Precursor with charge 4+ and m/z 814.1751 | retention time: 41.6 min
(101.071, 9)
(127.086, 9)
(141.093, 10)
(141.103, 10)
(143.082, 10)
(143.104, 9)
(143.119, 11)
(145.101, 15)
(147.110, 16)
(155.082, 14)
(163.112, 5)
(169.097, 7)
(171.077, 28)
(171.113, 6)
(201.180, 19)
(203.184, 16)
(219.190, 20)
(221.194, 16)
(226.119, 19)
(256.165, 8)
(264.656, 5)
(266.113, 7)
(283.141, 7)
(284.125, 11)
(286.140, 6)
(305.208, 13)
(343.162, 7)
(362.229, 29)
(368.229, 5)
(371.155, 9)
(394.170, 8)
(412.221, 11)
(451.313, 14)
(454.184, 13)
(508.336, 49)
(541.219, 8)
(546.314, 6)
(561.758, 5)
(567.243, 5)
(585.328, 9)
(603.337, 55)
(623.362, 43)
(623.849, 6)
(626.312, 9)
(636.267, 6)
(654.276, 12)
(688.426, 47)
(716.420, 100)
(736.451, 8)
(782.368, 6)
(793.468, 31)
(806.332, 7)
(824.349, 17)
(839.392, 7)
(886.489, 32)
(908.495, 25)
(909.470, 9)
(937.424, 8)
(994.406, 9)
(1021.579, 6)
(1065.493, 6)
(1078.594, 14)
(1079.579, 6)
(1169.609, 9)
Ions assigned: 716.420 is b5, 603.337 is b4, 508.336 is y2, 688.426 is a5, 623.362 is y3, 886.489 is b7, 793.468 is y5, 362.229 is b1, 171.077 is P(+15.99)G internal, 908.495 is y6, 226.119 is GPA internal, 1078.594 is y8, 155.082 is GP internal, 451.313 is y1, 143.119 is GL-CO internal, 284.125 is P(+15.99)GP(+15.99) internal, 143.082 is P(+15.99)G-CO internal, 141.103 is PA-CO internal, 101.071 is immonium Q, 371.155 is P(+15.99)P(+15.99)GS internal, 585.328 is b4-H2O, 127.086 is GP-CO internal, 1169.609 is b10, 736.451 is y4, 541.219 is P(+15.99)GP(+15.99)P(+15.99)GS internal, 169.097 is PA internal, 343.162 is GLDG internal, 286.140 is GLD internal, 171.113 is GL internal, 623.849 is y10^2, 546.314 is b3, 1021.579 is y7
Possible peptides:
1) (+304.21)-GPSGLP(+15.99)GP(+15.99)P(+15.99)GP(+15.99)P(+15.99)GSP(+15.99)GIQGPAGLDGLDGK(+304.21) (prob. 55%)
2) (+304.21)-GPSGLP(+15.99)GP(+15.99)P(+15.99)GPP(+15.99)GSP(+15.99)GIQGP(+15.99)AGLDGLDGK(+304.21) (prob. 15%)
Too few site-determining ions to place the modification firmly.

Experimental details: Source species: Capra hircus. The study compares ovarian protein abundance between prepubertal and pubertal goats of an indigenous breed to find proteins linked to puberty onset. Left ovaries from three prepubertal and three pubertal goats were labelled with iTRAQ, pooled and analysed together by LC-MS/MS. Sample details: strain: Anhui white goat; material: ovary; itraq mix: prepubertal and pubertal ovaries. The sample was digested using trypsin. The data come from Q Exactive HF.